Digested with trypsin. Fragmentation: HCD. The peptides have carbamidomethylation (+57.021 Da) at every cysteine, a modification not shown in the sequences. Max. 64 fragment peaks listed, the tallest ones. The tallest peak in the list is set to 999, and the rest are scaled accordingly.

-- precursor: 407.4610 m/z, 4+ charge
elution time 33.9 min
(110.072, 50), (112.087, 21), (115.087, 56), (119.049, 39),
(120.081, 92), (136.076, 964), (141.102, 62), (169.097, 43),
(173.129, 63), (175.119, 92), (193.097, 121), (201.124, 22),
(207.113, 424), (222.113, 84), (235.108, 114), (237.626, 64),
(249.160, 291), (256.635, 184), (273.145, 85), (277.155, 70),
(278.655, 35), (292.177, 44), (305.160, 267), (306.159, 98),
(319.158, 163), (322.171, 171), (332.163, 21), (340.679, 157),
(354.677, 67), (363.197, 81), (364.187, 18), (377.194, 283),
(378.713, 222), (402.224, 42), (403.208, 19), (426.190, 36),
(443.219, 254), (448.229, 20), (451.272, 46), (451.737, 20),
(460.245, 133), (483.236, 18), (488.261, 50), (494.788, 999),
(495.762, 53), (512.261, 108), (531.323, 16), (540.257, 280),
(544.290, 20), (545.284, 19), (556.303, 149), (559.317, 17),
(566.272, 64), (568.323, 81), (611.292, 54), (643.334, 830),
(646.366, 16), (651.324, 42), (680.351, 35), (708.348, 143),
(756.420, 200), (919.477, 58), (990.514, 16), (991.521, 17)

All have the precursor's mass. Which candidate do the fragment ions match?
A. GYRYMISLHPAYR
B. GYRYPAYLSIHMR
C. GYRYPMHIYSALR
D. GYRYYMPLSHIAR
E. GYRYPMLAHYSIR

(B)
In terms of matched b and y ions, the counts are 9 for A, 21 for B, 8 for C, 6 for D and 8 for E.

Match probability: 99%
Marked peaks: immonium Y 136.076, y5 643.334, internal-AY-CO 207.113, internal-YL-CO 249.160, b3 377.194, b4 540.257, y3 443.219, y6++ 378.713, y6 756.420, y5++ 322.171, b5++ 319.158, y4 556.303, b6 708.348, y7++ 460.245, a2 193.097, internal-AY 235.108, a4 512.261, y2 306.159, y1 175.119, y3++ 222.113, y9+++ 363.197, internal-YL 277.155, b6++ 354.677, internal-LS-CO 173.129, internal-PA-CO 141.102, y7 919.477, y8++ 495.762, immonium H 110.072, internal-RYPA 488.261, internal-PA 169.097, y3-NH3 426.190, y4++ 278.655, a6 680.351, internal-LS 201.124, internal-YPA 332.163, immonium R-NH3 112.087, y9++ 544.290, prec-NH3++++ 403.208, internal-YLS 364.187, internal-YRY 483.236, y8 iso1 991.521, y8 990.514